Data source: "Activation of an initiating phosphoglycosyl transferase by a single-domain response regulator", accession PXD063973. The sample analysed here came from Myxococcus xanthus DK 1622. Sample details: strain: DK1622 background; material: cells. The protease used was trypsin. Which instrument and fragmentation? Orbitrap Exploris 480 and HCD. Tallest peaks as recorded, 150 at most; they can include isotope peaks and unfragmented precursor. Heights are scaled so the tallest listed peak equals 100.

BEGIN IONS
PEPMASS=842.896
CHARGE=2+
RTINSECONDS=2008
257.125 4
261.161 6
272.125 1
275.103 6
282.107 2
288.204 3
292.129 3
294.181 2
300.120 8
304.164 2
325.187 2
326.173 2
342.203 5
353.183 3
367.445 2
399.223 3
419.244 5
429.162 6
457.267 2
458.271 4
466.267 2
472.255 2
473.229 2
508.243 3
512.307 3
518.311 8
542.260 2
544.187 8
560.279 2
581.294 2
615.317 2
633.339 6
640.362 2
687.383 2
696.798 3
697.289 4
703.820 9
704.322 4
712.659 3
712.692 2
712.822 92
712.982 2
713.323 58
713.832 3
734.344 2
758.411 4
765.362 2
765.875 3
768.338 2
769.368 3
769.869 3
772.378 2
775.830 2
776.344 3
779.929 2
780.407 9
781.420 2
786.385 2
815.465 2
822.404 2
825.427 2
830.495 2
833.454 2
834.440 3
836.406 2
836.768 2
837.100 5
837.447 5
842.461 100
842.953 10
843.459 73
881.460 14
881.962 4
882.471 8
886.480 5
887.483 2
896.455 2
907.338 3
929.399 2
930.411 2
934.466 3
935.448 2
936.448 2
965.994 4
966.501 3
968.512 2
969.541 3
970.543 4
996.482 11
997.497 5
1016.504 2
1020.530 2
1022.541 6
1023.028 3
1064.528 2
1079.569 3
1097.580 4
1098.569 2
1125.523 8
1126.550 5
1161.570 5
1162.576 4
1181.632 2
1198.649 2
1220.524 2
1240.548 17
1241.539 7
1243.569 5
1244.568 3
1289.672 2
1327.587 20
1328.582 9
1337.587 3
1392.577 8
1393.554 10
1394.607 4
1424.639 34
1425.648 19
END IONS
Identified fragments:
y2 +LR	288.204
y3 +M	419.244
y4 +V	518.311
y5 +D	633.339
y6 +F	780.407
y7 +T	881.460
y8 +D	996.482
y9 +E	1125.523
y10 +D	1240.548
y11 +S	1327.587
y12 +P	1424.639
y12++	712.822
y13++ +L	769.368
b2 +FL	261.161
b5 +PSD	560.279
y12-H2O++	703.820
b5-H2O	542.260
internal PSD-H2O	282.107
internal PSD	300.120
internal PSDE	429.162
internal PSDED	544.187
y12-H2O++ isotope	704.322
y12++ isotope	713.323
y13++ isotope	769.869
y7 isotope	882.471
y11 isotope	1328.582
y12 isotope	1425.648
Best match: FLPSDEDTFDVMLR - almost certain, 99%
Elemental formula: C75H113N17O25S
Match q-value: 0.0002